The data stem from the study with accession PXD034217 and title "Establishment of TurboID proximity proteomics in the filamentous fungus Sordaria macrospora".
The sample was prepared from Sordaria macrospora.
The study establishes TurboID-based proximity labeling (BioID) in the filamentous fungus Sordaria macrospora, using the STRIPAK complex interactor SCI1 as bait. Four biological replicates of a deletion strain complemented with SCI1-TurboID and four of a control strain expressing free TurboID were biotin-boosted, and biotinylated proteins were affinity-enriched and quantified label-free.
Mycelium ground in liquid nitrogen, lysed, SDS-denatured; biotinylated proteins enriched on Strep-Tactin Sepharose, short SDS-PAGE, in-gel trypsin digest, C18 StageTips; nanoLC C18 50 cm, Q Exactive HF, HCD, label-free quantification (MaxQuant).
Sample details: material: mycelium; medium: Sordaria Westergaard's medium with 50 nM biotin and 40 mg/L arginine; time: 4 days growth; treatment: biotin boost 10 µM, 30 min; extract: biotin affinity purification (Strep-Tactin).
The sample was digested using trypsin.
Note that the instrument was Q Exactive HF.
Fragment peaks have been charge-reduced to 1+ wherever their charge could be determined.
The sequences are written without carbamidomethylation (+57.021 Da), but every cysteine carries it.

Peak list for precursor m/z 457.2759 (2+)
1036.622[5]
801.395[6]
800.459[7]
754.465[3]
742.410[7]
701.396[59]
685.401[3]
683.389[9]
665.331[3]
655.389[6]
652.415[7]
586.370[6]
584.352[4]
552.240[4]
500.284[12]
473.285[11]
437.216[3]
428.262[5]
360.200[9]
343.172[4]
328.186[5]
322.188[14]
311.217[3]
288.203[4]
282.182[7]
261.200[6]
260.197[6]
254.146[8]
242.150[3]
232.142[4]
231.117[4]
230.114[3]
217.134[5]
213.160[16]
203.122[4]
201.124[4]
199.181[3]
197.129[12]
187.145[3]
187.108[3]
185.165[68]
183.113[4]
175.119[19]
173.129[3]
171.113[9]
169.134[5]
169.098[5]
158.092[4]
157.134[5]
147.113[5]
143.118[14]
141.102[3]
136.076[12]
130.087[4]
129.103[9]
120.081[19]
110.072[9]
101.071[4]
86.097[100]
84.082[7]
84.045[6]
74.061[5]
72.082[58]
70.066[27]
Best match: LVS[Formyl]LIQGR
Probability correct: 0.90
Next best: none close
Formula: C40H72N12O12; Backbone bonds with an ion: 7 of 7; Protein: Nucleosome assembly protein (SMACR_04506, A0A8S9A309); Location: 163-170; Observed mass: 912.537 Da; Order not fixed by the main ion series: none
Ions assigned: L/I immonium 86.097 | a2 185.165 | y6 701.396 | V immonium 72.082 | y1 175.119 | b2 213.160 | y4 473.285 | y3 360.200 | y6-H2O 683.389 | y7 800.459 | Q-NH3 immonium 84.045 | y5 586.370 | b3 328.186 | y2 232.142 | y1-NH3 158.092 | Q immonium 101.071 | y3-NH3 343.172 | internal IQ 242.150